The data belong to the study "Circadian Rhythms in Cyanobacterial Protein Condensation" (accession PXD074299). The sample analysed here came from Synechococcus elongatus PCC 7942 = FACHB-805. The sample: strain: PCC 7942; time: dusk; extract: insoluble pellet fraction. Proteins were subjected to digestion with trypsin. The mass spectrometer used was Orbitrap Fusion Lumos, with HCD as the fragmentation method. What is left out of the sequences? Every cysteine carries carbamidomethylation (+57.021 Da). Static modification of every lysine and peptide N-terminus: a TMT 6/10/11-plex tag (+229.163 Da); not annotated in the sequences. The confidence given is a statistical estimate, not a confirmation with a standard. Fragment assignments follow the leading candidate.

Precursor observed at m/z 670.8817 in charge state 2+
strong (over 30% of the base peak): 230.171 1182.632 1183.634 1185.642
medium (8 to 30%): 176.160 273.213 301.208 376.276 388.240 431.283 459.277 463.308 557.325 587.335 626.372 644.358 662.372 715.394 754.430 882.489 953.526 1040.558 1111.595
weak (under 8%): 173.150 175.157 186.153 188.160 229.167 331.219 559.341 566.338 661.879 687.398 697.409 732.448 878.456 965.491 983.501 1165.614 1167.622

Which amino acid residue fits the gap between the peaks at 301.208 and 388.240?
Measured gap 87.032 versus residue mass 87.032: a match to serine (S).

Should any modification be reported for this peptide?
No, nothing to report.

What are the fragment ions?
376.276 y1, 463.308 y2, 626.372 y3, 697.409 y4, 754.430 y5, 882.489 y6, 953.526 y7, 1040.558 y8, 301.208 b1, 388.240 b2, 459.277 b3, 587.335 b4, 644.358 b5, 715.394 b6, 878.456 b7, 965.491 b8, 273.213 a1, 431.283 a3, 559.341 a4, 687.398 a6, 661.879 precursor-H2O++, 662.372 precursor-NH3++, 230.171 whole tag

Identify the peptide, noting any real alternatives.
ASAQGAYSK
Estimated confidence: high, 99%